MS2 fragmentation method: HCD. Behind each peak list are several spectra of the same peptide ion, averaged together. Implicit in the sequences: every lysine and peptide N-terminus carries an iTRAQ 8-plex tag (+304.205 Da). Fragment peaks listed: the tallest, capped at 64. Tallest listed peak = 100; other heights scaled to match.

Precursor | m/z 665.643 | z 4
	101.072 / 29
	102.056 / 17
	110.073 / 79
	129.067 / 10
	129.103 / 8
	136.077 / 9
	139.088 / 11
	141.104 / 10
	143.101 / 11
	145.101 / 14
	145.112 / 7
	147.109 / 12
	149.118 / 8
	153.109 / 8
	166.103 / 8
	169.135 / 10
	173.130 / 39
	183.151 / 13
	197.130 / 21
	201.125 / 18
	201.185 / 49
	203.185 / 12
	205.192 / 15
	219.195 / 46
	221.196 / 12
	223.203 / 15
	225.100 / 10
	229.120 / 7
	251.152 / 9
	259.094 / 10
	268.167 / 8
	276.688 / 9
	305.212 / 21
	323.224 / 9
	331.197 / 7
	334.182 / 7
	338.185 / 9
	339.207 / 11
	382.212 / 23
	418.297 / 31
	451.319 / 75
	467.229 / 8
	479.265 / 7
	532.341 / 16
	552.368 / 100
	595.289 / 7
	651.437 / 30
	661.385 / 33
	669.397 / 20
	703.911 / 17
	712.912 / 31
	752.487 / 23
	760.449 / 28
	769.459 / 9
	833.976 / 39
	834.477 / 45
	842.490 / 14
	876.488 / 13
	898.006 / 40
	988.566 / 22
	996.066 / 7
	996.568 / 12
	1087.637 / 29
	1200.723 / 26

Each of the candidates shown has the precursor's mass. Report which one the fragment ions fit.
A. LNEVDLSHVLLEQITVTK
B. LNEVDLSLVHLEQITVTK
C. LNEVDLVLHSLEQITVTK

Choice C (LNEVDLVLHSLEQITVTK).

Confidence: very high, 99%
Assignments: y1 (451.319), y2 (552.368), y2²⁺ (276.688), y3 (651.437), y4 (752.487), b1 (418.297), b2 (532.341), b3 (661.385), b4 (760.449), b6 (988.566), b7 (1087.637), b8 (1200.723), b9²⁺ (669.397), b10²⁺ (712.912), b11²⁺ (769.459), b12²⁺ (833.976), b13²⁺ (898.006), b10-H2O²⁺ (703.911), b15-H2O²⁺ (996.066), b15-NH3²⁺ (996.568), internal SL-CO (173.130), internal SL (201.125), internal HS (225.100), internal EV (229.120), internal LH (251.152), internal LHS (338.185), internal HSLE (467.229), Imm-Q (101.072), Imm-E (102.056), Imm-H (110.073), intact tag (305.212), b12²⁺ isotope (834.477)